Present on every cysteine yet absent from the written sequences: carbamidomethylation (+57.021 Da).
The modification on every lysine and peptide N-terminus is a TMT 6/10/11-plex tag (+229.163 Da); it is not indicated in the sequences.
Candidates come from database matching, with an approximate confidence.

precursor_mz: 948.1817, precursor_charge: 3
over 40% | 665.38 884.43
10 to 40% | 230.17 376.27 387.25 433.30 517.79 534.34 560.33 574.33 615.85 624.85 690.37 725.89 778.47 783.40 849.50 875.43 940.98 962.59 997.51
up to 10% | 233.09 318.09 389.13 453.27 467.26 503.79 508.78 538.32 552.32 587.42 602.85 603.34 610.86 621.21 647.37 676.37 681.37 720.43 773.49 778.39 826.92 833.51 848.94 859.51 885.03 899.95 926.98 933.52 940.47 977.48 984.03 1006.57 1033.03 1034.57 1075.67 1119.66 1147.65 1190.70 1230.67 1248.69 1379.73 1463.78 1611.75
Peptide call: KADCTITMADSDLLALMTGK
Posterior probability: 99%
Mods: only the fixed ones; Molecular formula: C113[13C]12H215N26[15N]3O38S3; Calculated mass: 2841.5259 Da; Share of listed intensity explained: 90%; Backbone bonds with an ion: 18 of 19; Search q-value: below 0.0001; From protein: Sterol carrier protein 2 (SCP2, A0ABI7ZBT2); Species: Felis catus; Measured neutral mass: 2841.523 Da
Fragment assignments:
  376.27 y1+
  433.30 y2+
  534.34 y3+
  665.38 y4+
  778.47 y5+
  849.50 y6+
  962.59 y7+
  1075.67 y8+
  1190.70 y9+
  1463.78 y12+
  587.42 b1+
  773.49 b3+
  387.25 b3++
  933.52 b4+
  467.26 b4++
  1034.57 b5+
  517.79 b5++
  1147.65 b6+
  574.33 b6++
  1248.69 b7+
  624.85 b7++
  1379.73 b8+
  690.37 b8++
  725.89 b9++
  783.40 b10++
  826.92 b11++
  884.43 b12++
  940.98 b13++
  997.51 b14++
  1033.03 b15++
  647.37 y4-H2O+
  508.78 b5-H2O++
  615.85 b7-H2O++
  681.37 b8-H2O++
  875.43 b12-H2O++
  1006.57 a5+
  1119.66 a6+
  233.09 internal-TM
  318.09 internal-DSD
  389.13 internal-ADSD
  230.17 cleaved tag

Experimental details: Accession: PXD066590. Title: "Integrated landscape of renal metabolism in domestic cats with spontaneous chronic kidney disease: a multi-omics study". Sample from Felis catus. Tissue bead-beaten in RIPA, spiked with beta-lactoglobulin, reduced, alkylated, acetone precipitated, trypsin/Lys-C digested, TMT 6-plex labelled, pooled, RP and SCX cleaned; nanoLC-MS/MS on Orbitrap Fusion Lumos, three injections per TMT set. Recorded for this sample: material: kidney cortex. The protease here was trypsin. Instrument used: Orbitrap Fusion Lumos.